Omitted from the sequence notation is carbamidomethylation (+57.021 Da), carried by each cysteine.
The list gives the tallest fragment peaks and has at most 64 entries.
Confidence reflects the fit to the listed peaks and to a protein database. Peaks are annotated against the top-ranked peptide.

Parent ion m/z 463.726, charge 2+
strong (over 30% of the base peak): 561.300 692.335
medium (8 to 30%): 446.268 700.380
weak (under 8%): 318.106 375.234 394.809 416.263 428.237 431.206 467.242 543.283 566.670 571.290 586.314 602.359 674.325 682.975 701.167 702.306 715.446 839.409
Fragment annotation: 375.23 = y3, 446.27 = y4, 543.28 = y5-H2O, 561.30 = y5, 674.33 = y6-H2O, 692.34 = y6, 839.41 = y7
Plausible peptides:
1. SFMDALSR, secure, 99%
PTMs: none | Calculated monoisotopic mass: 925.4328 Da | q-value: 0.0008 | Protein: Transglutaminase elicitor (P43SY_010364, A0AAD5L8X1) | Position in protein: 146-153

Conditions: Sample: Pythium sp. PV So7. Sample details: strain: Pi-S; material: cell-free culture filtrate; medium: Sabouraud dextrose broth; time: 7 days; treatment: 25 °C (ambient temperature). The digestion used trypsin. The instrument in this experiment was Bruker Daltonics micrOTOF series.